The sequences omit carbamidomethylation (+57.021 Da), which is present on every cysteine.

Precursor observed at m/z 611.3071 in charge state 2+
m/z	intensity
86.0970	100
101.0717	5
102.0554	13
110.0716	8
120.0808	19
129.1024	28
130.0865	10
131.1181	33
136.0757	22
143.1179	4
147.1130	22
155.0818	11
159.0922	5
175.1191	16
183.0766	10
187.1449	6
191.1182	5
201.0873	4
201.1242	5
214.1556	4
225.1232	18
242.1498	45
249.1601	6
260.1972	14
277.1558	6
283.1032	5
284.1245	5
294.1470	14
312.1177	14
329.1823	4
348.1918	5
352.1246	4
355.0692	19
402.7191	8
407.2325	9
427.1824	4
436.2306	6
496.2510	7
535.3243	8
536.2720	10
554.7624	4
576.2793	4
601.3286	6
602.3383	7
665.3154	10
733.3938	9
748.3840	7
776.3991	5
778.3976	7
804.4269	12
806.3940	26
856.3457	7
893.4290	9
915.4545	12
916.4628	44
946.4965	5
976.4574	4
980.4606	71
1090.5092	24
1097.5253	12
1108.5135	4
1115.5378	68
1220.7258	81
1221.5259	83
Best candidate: IQSDLEELM(ox)K - near certain
Modifications: oxidation on M9
Formula: C51H88N12O20S
Precursor mass error: +3.1 ppm
Intensity explained: 43%
Bonds covered: 9 of 9
Order not shown by the fragments: none
Ion assignments: 86.0970 -> immonium L/I; 101.0717 -> immonium Q; 102.0554 -> immonium E; 129.1024 -> y1-H2O; 130.0865 -> y1-NH3; 147.1130 -> y1; 214.1556 -> a2; 225.1232 -> b2-NH3; 242.1498 -> b2; 294.1470 -> y2; 329.1823 -> b3; 407.2325 -> y3; 427.1824 -> b4-NH3; 536.2720 -> y4; 554.7624 -> y9²⁺; 665.3154 -> y5; 778.3976 -> y6; 893.4290 -> y7; 916.4628 -> y8-CH4SO; 980.4606 -> y8; 1090.5092 -> y9-H2O; 1108.5135 -> y9

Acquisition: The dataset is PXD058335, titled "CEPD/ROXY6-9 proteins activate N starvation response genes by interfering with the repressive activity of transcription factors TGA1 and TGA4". The sample originates from Arabidopsis thaliana. Conditions of this sample: strain: Col-0; material: root; treatment: biotin 150 µM, 1 h; extract: streptavidin pull-down of biotinylated proteins. Enzymatic digestion was performed using trypsin. Instrument: Q Exactive HF. The software merged each recognised isotope cluster into one peak at charge 1.